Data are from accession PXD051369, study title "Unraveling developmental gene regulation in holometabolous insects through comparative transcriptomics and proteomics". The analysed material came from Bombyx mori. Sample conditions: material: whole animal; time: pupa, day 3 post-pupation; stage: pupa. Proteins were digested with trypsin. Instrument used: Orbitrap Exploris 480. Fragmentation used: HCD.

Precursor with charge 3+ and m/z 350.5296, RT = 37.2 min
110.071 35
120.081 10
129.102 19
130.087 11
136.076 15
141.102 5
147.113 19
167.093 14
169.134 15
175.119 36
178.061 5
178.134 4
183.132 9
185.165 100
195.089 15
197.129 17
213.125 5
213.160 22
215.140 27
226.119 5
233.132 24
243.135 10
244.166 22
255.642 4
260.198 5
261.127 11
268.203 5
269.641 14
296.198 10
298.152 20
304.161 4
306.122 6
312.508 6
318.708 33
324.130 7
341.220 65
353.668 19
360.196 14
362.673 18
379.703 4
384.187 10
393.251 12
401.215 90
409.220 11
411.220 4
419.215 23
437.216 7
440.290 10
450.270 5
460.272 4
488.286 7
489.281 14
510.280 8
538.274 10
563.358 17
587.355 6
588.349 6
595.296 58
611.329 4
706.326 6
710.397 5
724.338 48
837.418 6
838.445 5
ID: LVLEGHPER (99%)
PTMs: none | Molecular formula: C46H76N14O14 | Monoisotopic mass: 1048.5665 Da | Error: +0.4 ppm | Explained intensity: 58% | Bonds covered: 7 of 8 | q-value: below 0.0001 | Observed mass: 1048.567 Da | Residues the ladder does not order: L1-V2
Peaks accounted for: {"immonium H": 110.071, "int(GH-CO)": 167.093, "y1": 175.119, "a2": 185.165, "int(GH)": 195.089, "b2": 213.160, "int(LE-CO)": 215.140, "int(LE)": 243.135, "y4-NH3²⁺": 261.127, "y4²⁺": 269.641, "y5²⁺": 298.152, "y2": 304.161, "int(EGH-H2O)": 306.122, "int(EGH)": 324.130, "y6-H2O²⁺": 353.668, "y6²⁺": 362.673, "y3-NH3": 384.187, "y3": 401.215, "y7²⁺": 419.215, "int(LEGH)": 437.216, "y4": 538.274, "y5": 595.296, "y6-H2O": 706.326, "y6": 724.338, "y7": 837.418}